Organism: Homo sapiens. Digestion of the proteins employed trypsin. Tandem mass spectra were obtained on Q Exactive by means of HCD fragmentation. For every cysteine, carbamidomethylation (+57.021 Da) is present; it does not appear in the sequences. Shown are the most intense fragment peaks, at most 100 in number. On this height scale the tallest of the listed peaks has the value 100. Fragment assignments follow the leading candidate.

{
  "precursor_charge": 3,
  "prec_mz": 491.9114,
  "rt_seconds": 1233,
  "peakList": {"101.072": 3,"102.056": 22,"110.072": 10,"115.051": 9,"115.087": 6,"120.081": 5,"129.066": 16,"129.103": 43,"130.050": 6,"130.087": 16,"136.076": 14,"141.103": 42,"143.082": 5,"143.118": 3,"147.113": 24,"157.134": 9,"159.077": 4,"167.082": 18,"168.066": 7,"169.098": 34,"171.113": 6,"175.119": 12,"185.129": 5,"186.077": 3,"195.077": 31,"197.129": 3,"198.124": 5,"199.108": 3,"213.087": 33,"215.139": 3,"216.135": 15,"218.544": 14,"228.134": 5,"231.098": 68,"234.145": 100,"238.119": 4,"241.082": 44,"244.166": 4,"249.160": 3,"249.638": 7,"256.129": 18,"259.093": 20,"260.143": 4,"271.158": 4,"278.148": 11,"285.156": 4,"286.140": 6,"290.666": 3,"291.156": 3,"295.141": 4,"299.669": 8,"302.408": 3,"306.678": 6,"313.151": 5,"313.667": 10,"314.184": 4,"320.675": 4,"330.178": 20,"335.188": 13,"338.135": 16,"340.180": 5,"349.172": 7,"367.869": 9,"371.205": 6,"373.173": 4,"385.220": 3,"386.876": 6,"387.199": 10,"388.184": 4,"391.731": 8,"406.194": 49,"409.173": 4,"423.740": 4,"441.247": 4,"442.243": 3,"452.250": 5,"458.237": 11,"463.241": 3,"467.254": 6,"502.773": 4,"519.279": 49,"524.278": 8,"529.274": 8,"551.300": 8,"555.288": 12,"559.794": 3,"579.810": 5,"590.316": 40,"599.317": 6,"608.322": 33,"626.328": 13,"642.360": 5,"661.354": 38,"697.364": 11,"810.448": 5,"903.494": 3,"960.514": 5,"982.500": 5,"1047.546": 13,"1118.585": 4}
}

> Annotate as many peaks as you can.
| m/z | ion |
|---|---|
| 147.113 | y1 |
| 234.145 | y2 |
| 349.172 | y3 |
| 406.194 | y4 |
| 519.279 | y5 |
| 260.143 | y5^2 |
| 590.316 | y6 |
| 661.354 | y7 |
| 903.494 | y8 |
| 452.250 | y8^2 |
| 960.514 | y9 |
| 1047.546 | y10 |
| 524.278 | y10^2 |
| 1118.585 | y11 |
| 559.794 | y11^2 |
| 608.322 | y12^2 |
| 259.093 | b2 |
| 129.103 | y1-H2O |
| 130.087 | y1-NH3 |
| 216.135 | y2-H2O |
| 388.184 | y4-H2O |
| 599.317 | y12-H2O^2 |
| 241.082 | b2-H2O |
| 338.135 | b3-H2O |
| 409.173 | b4-H2O |
| 102.056 | a1 |
| 231.098 | a2 |
| 115.087 | int. AA-CO |
| 141.103 | int. PA-CO |
| 143.082 | int. AA |
| 143.118 | int. LG-CO |
| 157.134 | int. AL-CO |
| 159.077 | int. AS |
| 169.098 | int. PA |
| 171.113 | int. LG |
| 185.129 | int. AL |
| 238.119 | int. PAS-H2O |
| 256.129 | int. PAS |
| 286.140 | int. LGD |
| 313.151 | int. PASG |
| 314.184 | int. K[GG]A |
| 371.205 | int. GK[GG]A |
| 373.173 | int. LGDS |
| 385.220 | int. K[GG]AA |
| 387.199 | int. SGK[GG] |
| 442.243 | int. GK[GG]AA |
| 458.237 | int. ASGK[GG] |
| 555.288 | int. PASGK[GG] |
| 626.328 | int. PASGK[GG]A |

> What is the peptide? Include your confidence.
EEPASGK[GG]AALGDSK (99%)

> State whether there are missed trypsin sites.
There are none.

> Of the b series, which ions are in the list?
b2.

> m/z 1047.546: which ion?
You are looking at y10 at m/z 1047.546, which corresponds to the last 10 residues (SGKAALGDSK), charge 1+.